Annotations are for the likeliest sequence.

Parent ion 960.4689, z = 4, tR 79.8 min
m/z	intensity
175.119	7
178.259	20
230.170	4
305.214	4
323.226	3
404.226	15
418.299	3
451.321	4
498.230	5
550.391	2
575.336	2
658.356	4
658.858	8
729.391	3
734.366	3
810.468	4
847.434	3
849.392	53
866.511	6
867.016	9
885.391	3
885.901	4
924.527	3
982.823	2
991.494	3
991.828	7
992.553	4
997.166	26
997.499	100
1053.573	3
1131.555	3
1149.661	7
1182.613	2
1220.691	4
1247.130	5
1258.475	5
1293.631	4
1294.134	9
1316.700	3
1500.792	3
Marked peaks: no assignments
Putative peptide: none found

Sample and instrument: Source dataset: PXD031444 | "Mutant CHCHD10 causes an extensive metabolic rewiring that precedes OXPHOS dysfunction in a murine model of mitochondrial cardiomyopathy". Organism: Mus musculus. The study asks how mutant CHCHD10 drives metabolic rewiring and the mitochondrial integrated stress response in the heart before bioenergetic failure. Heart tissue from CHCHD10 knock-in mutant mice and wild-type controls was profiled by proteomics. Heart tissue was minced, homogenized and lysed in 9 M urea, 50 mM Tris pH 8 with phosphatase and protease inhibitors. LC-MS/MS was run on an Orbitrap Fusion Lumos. Sample conditions: material: heart. The proteins were cleaved with trypsin. Acquisition details: instrument Orbitrap Fusion Lumos, fragmentation HCD.